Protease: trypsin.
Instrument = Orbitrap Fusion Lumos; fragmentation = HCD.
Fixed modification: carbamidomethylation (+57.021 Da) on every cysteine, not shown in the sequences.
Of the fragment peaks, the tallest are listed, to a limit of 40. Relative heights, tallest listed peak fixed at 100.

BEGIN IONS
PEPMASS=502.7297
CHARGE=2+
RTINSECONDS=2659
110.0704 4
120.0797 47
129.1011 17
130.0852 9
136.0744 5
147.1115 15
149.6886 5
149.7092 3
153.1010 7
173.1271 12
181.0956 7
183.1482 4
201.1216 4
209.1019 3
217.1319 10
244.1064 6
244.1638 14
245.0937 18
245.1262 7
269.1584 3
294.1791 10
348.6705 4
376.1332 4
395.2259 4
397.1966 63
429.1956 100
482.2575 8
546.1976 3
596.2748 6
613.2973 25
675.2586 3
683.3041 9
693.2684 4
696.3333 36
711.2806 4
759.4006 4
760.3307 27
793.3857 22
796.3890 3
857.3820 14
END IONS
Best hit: FPM(+15.99)MSTFK (98%)
Chemical formula: C46H69N9O12S2
Precursor neutral mass: 1003.445 Da
Peak labels:
- 429.1956: y(7)++
- 397.1966: y(7)-CH4SO++
- 120.0797: imm. F
- 696.3333: y(6)-CH4SO
- 760.3307: y(6)
- 613.2973: y(5)
- 793.3857: y(7)-CH4SO
- 245.0937: internal-PM(+15.99)
- 129.1011: y(1)-H2O
- 147.1115: y(1)
- 857.3820: y(7)
- 294.1791: y(2)
- 217.1319: a(2)
- 130.0852: y(1)-NH3
- 482.2575: y(4)
- 245.1262: b(2)
- 596.2748: y(5)-NH3
- 711.2806: b(6)
- 376.1332: internal-PM(+15.99)M
- 693.2684: b(6)-H2O
- 395.2259: y(3)